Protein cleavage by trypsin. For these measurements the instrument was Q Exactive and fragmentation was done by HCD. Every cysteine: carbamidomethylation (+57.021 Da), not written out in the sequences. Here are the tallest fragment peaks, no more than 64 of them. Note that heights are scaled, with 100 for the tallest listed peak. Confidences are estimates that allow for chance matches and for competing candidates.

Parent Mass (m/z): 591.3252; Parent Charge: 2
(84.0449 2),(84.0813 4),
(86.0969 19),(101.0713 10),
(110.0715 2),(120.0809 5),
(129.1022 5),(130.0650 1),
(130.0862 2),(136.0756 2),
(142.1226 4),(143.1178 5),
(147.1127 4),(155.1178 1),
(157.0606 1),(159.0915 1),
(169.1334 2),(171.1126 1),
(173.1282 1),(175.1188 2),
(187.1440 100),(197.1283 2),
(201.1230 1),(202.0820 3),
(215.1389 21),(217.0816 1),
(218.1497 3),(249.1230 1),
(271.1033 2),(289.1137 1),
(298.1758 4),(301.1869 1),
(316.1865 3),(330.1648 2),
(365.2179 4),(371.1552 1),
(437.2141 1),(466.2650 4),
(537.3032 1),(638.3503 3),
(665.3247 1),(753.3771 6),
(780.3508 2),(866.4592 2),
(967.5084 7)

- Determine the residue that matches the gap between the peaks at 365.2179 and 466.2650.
  A gap of 101.0471 fits threonine (T), residue mass 101.0477.

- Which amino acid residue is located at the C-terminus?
  K (lysine).

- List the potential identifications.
  TITLDTATFAK (firm, 99%)

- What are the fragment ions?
  84.0813 (K-NH3 immonium); 86.0969 (L/I immonium); 120.0809 (F immonium); 129.1022 (y1-H2O); 130.0862 (y1-NH3); 147.1127 (y1); 187.1440 (a2); 197.1283 (b2-H2O); 201.1230 (y2-NH3); 215.1389 (b2); 217.0816 (internal-DT); 218.1497 (y2); 249.1230 (internal-TF); 298.1758 (b3-H2O); 316.1865 (b3); 330.1648 (internal-TLD); 365.2179 (y3); 466.2650 (y4); 537.3032 (y5); 638.3503 (y6); 753.3771 (y7); 866.4592 (y8); 967.5084 (y9)

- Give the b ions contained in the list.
  b2 and b3.

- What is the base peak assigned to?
  The identity of the m/z 187.1440 peak is a2: the first 2 residues (TI), charge 1+, minus CO.